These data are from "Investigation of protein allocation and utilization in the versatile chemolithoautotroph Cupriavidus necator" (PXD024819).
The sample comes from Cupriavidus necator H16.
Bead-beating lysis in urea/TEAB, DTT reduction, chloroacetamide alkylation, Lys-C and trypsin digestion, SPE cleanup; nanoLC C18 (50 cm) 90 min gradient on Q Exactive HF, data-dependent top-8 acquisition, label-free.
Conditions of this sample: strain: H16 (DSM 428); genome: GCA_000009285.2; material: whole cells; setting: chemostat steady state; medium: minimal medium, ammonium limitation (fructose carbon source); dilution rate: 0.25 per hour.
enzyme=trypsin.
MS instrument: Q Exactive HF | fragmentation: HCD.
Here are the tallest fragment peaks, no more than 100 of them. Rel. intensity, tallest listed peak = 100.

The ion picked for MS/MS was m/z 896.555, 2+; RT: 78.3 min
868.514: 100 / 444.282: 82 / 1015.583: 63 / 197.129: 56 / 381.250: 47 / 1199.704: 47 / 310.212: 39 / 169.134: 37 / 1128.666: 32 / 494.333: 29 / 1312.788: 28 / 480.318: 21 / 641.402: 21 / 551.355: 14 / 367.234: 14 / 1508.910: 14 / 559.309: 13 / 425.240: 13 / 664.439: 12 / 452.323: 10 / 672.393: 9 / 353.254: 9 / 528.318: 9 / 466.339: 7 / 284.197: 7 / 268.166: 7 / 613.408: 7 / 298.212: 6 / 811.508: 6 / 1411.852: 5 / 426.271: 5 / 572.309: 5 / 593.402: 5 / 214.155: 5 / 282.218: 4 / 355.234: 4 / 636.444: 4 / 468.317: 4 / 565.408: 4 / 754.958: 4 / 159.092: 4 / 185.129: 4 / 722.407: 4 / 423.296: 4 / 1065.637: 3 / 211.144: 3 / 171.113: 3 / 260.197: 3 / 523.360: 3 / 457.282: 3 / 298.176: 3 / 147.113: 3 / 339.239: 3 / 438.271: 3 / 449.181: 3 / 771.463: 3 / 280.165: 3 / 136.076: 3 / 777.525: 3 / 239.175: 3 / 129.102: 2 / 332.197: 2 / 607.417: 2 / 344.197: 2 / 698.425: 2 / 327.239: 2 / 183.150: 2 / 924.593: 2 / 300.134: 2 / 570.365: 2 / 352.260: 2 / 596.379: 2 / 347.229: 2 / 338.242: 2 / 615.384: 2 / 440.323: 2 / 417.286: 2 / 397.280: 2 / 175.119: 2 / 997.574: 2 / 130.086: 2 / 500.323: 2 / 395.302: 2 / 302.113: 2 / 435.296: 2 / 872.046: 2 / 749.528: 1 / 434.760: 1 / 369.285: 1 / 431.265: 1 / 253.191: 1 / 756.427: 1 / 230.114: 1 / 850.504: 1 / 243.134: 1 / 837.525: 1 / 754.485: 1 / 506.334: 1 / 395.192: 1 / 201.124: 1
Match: LGIPVIALFPVIDPSLK
ID confidence: tentative, 50%
Could also be: LGIPVLALFPVIDPSLK - tentative, 50%
I/L variants: identical fragment masses.
Precursor neutral mass: 1791.095 Da
Peak identities under the best match: 129.102 (y1-H2O) | 130.086 (y1-NH3) | 147.113 (y1) | 169.134 (int. PV-CO) | 171.113 (b2) | 183.150 (int. IP-CO) | 185.129 (int. IA) | 197.129 (int. PV) | 201.124 (int. SL) | 211.144 (int. IP) | 260.197 (y2) | 268.166 (int. GIP) | 280.165 (int. PSL-H2O) | 284.197 (b3) | 298.176 (int. PSL) | 298.212 (int. IAL) | 310.212 (int. IPV) | 332.197 (int. ALF) | 344.197 (int. FPV) | 347.229 (y3) | 353.254 (a4) | 367.234 (int. GIPV) | 381.250 (b4) | 397.280 (int. VIAL) | 423.296 (int. IPVI) | 425.240 (int. PVID) | 426.271 (y4-H2O) | 434.760 (y8^2) | 444.282 (y4) | 452.323 (a5) | 457.282 (int. LFPV) | 480.318 (b5) | 494.333 (int. PVIAL) | 559.309 (y5) | 565.408 (a6) | 593.402 (b6) | 636.444 (a7) | 641.402 (int. PVIALF) | 664.439 (b7) | 672.393 (y6) | 749.528 (a8) | 754.958 (y14^2) | 771.463 (y7) | 777.525 (b8) | 850.504 (y8-H2O) | 868.514 (y8) | 924.593 (b9) | 997.574 (y9-H2O) | 1015.583 (y9) | 1128.666 (y10) | 1199.704 (y11) | 1312.788 (y12) | 1411.852 (y13) | 1508.910 (y14)